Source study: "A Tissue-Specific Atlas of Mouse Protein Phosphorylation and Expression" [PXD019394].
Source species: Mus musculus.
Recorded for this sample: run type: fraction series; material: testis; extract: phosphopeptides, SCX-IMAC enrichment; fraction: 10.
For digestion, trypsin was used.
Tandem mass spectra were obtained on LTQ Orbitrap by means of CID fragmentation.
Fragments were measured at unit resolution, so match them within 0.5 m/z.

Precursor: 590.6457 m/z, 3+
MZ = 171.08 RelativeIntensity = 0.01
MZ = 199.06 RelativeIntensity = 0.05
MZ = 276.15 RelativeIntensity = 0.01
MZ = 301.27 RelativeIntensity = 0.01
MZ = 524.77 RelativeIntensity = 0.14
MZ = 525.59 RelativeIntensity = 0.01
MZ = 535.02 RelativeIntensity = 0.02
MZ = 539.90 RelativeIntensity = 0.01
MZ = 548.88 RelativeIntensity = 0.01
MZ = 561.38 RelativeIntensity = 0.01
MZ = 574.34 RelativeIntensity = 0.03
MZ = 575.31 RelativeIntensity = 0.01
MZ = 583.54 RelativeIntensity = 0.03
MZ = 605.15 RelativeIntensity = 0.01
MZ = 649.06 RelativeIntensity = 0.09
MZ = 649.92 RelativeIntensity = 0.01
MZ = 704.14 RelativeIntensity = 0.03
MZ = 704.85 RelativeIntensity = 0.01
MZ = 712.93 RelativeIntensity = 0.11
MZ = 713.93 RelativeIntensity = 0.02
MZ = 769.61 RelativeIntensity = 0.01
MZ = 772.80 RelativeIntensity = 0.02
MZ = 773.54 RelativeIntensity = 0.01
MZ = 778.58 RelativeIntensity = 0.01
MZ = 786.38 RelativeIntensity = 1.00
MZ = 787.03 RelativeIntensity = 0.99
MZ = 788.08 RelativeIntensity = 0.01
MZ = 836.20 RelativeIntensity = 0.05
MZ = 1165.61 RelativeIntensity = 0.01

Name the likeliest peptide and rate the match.
VVFQMPHQEIVDSLK (99%)

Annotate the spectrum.
b2 (199.06), y13^3 (524.77), y9^2 (535.02), y10-H2O^2 (574.34), y10^2 (583.54), y11^2 (649.06), y13^2 (786.38), y14^2 (836.20), y10 (1165.61)

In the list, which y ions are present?
y9, y10, y11, y13 and y14.